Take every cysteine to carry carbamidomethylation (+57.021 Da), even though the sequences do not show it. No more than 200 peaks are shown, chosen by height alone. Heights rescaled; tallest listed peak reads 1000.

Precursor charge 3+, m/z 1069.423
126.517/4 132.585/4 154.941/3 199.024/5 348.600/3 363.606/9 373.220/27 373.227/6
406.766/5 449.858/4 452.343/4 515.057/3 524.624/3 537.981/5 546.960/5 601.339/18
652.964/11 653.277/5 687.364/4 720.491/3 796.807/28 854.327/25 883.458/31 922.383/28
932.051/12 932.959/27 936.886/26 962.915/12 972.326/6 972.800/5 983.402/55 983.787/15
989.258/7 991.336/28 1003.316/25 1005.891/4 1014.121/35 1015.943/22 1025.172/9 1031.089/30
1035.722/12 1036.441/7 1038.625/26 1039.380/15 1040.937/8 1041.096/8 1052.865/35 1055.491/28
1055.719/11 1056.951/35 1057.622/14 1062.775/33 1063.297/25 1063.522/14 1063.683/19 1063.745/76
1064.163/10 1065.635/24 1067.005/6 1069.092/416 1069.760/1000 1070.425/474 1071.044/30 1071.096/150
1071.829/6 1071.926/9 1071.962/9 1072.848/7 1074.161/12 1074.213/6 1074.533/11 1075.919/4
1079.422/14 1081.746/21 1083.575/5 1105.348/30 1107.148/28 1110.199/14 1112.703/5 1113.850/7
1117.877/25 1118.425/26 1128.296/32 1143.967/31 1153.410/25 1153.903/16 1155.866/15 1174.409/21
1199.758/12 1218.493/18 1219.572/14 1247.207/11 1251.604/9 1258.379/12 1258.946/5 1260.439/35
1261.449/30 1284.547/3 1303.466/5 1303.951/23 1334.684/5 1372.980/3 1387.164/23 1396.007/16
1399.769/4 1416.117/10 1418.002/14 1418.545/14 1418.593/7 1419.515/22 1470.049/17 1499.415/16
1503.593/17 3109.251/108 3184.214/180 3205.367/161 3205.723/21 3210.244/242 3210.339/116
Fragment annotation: [(373.220, "y3"), (601.339, "y5"), (687.364, "b7"), (854.327, "b17²⁺"), (1040.937, "y20-H3PO4²⁺"), (1052.865, "b20²⁺"), (1063.745, "precursor-NH3³⁺"), (1260.439, "y23²⁺"), (1303.466, "b25²⁺"), (1303.951, "y24²⁺"), (1396.007, "y26²⁺")]
Best match: KVTSPSSSS[Phospho]SSSSSDSES[Phospho]DDEADVSEVTPR
Confidence: unlikely
Next best: KVTSPSSS[Phospho]SSSSSSDSES[Phospho]DDEADVSEVTPR [unlikely]; KVTS[Phospho]PSSSSSSSSSDSES[Phospho]DDEADVSEVTPR [unlikely]; KVTSPSS[Phospho]SSSSSSSDSES[Phospho]DDEADVSEVTPR [unlikely]
The doubt is over which residue is modified.
Observed mass: 3205.247 Da

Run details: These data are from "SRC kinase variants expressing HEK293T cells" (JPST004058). organism=Homo sapiens. The sample: strain: HEK293T; material: cell lysate; extract: TiO2 phosphopeptide enrichment. Digestion of the proteins employed trypsin.